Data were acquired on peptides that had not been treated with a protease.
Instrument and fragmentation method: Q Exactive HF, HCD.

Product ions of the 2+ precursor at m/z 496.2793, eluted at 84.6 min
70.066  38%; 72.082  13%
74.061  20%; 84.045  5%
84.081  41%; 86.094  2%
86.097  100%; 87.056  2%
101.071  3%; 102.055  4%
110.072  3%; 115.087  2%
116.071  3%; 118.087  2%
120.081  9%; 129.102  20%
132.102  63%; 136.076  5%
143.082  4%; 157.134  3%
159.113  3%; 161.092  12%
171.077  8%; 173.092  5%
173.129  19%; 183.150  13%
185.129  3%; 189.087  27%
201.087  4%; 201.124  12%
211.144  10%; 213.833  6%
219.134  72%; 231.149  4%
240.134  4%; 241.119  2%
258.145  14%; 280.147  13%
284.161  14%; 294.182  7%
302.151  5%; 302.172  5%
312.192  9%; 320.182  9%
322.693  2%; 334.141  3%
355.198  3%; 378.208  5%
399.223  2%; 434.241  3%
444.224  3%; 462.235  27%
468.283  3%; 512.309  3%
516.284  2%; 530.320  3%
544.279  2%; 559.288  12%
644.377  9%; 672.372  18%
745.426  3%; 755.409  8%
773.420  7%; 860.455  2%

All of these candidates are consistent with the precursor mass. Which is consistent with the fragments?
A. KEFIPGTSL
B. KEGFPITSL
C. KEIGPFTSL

The answer is B, KEGFPITSL. b and y ions matched in the spectrum: 7 for A, 11 for B and 7 for C.

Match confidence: firm, 99%
Fragment ions:
86.10	immonium L/I
219.13	y2
132.10	y1
84.08	immonium K-NH3
70.07	immonium P
189.09	TS internal
462.24	b4
74.06	immonium T
672.37	b6
258.15	b2
183.15	PI-CO internal
280.15	b5^2
161.09	TS-CO internal
559.29	b5
201.12	y2-H2O
211.14	PI internal
120.08	immonium F
644.38	a6
320.18	y3
312.19	PIT internal
755.41	b7-H2O
171.08	TS-H2O internal
294.18	PIT-H2O internal
773.42	b7
378.21	b7-H2O^2
84.05	immonium E-H2O
302.17	y3-H2O
302.15	GFP internal
240.13	b2-H2O
102.06	immonium E
745.43	a7
434.24	a4
444.22	b4-H2O
512.31	y5-H2O
530.32	y5
334.14	EGF internal
860.46	b8
399.22	PITS internal
241.12	b2-NH3